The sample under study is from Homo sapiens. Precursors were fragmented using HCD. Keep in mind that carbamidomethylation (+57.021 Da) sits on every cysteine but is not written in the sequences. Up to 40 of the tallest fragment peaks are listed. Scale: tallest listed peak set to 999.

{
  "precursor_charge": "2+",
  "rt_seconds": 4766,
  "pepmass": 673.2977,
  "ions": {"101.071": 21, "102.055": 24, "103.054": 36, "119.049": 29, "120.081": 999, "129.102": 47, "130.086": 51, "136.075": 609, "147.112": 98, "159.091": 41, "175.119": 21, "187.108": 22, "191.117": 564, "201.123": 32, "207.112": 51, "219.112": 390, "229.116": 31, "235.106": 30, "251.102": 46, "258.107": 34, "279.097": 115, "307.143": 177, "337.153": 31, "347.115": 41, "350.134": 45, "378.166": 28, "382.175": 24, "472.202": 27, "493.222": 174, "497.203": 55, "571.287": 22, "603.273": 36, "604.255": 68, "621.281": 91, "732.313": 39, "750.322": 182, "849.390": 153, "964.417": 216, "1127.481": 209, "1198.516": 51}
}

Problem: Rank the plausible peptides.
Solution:
- FAYDVEQWCK (prob. 99%)

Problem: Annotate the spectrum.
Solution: Imm-Q 101.071 | Imm-E 102.055 | Imm-F 120.081 | y1-H2O 129.102 | y1-NH3 130.086 | Imm-Y 136.075 | y1 147.112 | Imm-W 159.091 | a2 191.117 | int. VE-CO 201.123 | int. AY-CO 207.112 | b2 219.112 | int. VE 229.116 | int. AY 235.106 | int. YD-CO 251.102 | int. EQ 258.107 | int. YD 279.097 | y2 307.143 | int. WC 347.115 | int. AYD 350.134 | int. YDV 378.166 | b3 382.175 | int. DVEQ 472.202 | y3 493.222 | b4 497.203 | y4-H2O 603.273 | y4-NH3 604.255 | y4 621.281 | y5-H2O 732.313 | y5 750.322 | y6 849.390 | y7 964.417 | y8 1127.481 | y9 1198.516

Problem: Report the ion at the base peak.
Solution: m/z 120.081 corresponds to Imm-F, i.e. the immonium ion of phenylalanine.

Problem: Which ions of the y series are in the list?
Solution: y1, y2, y3, y4, y5, y6, y7, y8 and y9.

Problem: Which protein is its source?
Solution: Probable ATP-dependent RNA helicase DDX52 (DDX52, Q9Y2R4), residues 356 to 365.